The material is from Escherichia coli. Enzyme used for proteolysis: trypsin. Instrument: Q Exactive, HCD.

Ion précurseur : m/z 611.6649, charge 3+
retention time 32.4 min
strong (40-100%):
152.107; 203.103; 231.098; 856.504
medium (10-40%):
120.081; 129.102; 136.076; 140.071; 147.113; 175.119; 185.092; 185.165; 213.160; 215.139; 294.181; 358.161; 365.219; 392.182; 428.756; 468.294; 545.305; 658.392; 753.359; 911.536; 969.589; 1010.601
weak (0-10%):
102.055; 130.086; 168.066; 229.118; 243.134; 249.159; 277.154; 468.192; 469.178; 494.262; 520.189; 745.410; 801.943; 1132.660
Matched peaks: 102.06 immonium E; 136.08 immonium Y; 175.12 y1; 203.10 a2; 215.14 int EL-CO; 229.12 int DL; 231.10 b2; 243.13 int EL; 249.16 int LY-CO; 277.15 int LY; 294.18 int PK[Crotonyl]; 358.16 int LED; 392.18 int DLY; 428.76 y6++; 468.29 y3; 745.41 y11++; 801.94 y12++; 856.50 y6; 969.59 y7; 1132.66 y8
ID: TELEDLYLPYKPK[Crotonyl]R (very high, 98%)
Modifications: crotonylation on K13
Elemental formula: C86H133N19O25
Share of listed intensity explained: 55%
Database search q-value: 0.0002
Source protein: Protein YhgF (yhgF, P46837)
Species: Escherichia coli
Precursor neutral mass: 1831.973 Da
Residues the ladder does not order: T1-E2, E4-L6, P9-K11, P12-K13